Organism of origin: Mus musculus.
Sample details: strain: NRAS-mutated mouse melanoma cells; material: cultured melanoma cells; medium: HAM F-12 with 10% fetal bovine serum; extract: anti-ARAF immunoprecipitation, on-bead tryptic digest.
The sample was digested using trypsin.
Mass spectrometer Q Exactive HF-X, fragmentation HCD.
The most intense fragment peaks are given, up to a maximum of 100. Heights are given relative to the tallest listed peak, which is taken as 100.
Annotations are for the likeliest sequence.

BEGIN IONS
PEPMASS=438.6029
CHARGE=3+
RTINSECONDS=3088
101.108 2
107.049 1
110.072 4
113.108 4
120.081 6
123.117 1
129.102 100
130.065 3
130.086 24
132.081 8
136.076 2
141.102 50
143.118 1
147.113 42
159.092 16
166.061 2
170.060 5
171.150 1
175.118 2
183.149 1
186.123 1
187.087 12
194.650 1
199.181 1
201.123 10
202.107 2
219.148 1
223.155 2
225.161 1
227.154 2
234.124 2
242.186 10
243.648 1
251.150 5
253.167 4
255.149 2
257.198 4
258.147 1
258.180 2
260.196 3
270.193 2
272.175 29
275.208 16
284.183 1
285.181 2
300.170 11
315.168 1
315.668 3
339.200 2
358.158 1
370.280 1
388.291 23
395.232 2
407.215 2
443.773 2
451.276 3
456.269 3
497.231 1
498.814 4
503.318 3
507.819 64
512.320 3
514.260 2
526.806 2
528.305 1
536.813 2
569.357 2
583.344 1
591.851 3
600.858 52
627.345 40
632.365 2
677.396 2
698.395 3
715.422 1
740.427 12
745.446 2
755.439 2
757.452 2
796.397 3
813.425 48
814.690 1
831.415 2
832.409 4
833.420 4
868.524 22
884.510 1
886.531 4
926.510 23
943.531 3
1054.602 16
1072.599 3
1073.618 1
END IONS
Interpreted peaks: [(147.113, "y1"), (275.208, "y2"), (388.291, "y3"), (194.650, "y3++"), (503.318, "y4"), (632.365, "y5"), (745.446, "y6"), (451.276, "y7++"), (507.819, "y8++"), (600.858, "y9++"), (300.170, "b2"), (569.357, "b4"), (285.181, "b4++"), (926.510, "b7"), (129.102, "y1-H2O"), (130.086, "y1-NH3"), (257.198, "y2-H2O"), (258.180, "y2-NH3"), (370.280, "y3-H2O"), (243.648, "y4-NH3++"), (498.814, "y8-H2O++"), (591.851, "y9-H2O++"), (272.175, "a2"), (242.186, "int IK"), (270.193, "int LR"), (358.158, "int IED"), (456.269, "int WLR"), (512.320, "int LRIE"), (514.260, "int RIED"), (101.108, "Imm-K"), (159.092, "Imm-W")]
Call: LWLRIEDIKK
Match confidence: 0.99
Mods: none | Molecular formula: C62H104N16O15 | Calculated mass: 1312.7867 Da | Matched intensity: 57% | Protein: Serine/threonine-protein kinase WNK1 (Wnk1, P83741) | Location: 502-511 | Neutral mass: 1312.787 Da